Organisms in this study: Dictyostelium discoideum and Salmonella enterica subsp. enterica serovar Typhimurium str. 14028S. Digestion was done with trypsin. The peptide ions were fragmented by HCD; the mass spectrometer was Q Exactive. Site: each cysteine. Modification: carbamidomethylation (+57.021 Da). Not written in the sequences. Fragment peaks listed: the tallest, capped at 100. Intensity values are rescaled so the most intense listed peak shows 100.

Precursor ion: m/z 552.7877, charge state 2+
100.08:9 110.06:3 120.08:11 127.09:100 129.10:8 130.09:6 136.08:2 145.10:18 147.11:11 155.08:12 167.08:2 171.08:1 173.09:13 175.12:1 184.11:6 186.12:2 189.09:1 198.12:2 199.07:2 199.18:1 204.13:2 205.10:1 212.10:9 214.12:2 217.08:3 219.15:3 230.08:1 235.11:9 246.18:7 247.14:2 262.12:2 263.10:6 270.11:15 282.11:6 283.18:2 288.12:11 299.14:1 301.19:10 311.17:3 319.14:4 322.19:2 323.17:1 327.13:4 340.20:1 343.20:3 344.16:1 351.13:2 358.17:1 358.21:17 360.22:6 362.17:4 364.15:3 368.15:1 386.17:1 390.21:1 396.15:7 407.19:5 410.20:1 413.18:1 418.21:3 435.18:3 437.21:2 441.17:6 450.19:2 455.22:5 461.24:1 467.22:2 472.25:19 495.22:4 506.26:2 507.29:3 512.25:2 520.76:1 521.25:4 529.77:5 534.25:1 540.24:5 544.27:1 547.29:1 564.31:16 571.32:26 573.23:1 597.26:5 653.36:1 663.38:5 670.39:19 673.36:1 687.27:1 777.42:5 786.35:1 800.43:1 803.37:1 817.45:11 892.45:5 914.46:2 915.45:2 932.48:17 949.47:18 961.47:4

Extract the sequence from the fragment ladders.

In neutral form, the 2+ precursor at m/z 552.7877 has a mass of 1103.561 Da.

The y-ion series, read from the C-terminus, with a start of 19.018 (water plus a proton):
y1 147.11: +128.09 = K
y2 204.13: +57.02 = G
y3 301.19: +97.06 = P
y4 358.21: +57.02 = G
y5 472.25: +114.04 = N
y6 571.32: +99.07 = V
y7 670.39: +99.07 = V
y8 817.45: +147.06 = F
y9 932.48: +115.03 = D
Subtracting the last y ion from MH+: 172.09 = maybe A + T; order not shown

b ladder as read from the N-terminus, with a proton (1.007) as the base:
b2 173.09: +172.08 = maybe A + T; order not shown
b3 288.12: +115.03 = D
b5 534.25: +246.13 = maybe F + V; order not shown

Result: [172.08 Da]DFVVNGPGK, incomplete where a mass is shown.

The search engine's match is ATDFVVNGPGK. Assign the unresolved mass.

AT accounts for the 172.08 gap (calc. 172.085).
The peptide's calculated mass is 1103.561 Da.

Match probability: 99%
Fragment assignments: Imm-F (120.08), y1-H2O (129.10), y1-NH3 (130.09), a2 (145.10), y1 (147.11), b2-H2O (155.08), b2 (173.09), y2-H2O (186.12), y2 (204.13), internal GPG (212.10), b3-H2O (270.11), y3-H2O (283.18), b3 (288.12), y3 (301.19), y4-H2O (340.20), y4 (358.21), internal DFV (362.17), internal TDF (364.15), y5-NH3 (455.22), internal DFVV (461.24), y5 (472.25), a5 (506.26), b5 (534.25), y6 (571.32), y7-NH3 (653.36), y7 (670.39), y8-NH3 (800.43), y8 (817.45), y9-NH3 (915.45), y9 (932.48)